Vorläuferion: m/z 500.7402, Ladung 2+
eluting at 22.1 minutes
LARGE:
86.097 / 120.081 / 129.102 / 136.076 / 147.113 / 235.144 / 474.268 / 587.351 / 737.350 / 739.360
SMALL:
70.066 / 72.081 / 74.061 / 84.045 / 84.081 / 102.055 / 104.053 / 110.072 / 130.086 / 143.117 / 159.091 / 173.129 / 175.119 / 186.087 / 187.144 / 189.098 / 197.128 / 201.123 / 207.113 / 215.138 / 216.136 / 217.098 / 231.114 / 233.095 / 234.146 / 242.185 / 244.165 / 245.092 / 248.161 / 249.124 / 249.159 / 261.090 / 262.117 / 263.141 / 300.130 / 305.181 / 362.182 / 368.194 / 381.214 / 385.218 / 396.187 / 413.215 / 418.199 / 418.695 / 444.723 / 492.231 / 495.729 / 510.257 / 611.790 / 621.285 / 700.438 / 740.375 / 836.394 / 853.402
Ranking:
1. MEWIEHR, 25%
2. another sequence or form, 75%
Observed mass: 999.466 Da
Peak assignments: 84.045 -> imm(E-18); 86.097 -> imm(L/I); 102.055 -> imm(E); 104.053 -> imm(M); 110.072 -> imm(H); 159.091 -> imm(W); 175.119 -> y1; 233.095 -> a2; 261.090 -> b2; 362.182 -> y5-17^2; 492.231 -> p-17^2; 740.375 -> y5
Probable co-eluting peptide: GGGQIIPTTR (2+, m/z 500.28): 300.130 -> b4; 413.215 -> b5; 474.268 -> y4; 587.351 -> y5; 700.438 -> y6

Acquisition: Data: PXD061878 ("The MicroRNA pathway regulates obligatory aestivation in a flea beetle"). The sample under study is from Psylliodes chrysocephalus. Recorded for this sample: material: whole body, adult females (pool of 4). Protein digestion was performed with trypsin. The mass spectrometer used was Q Exactive, with HCD as the fragmentation method.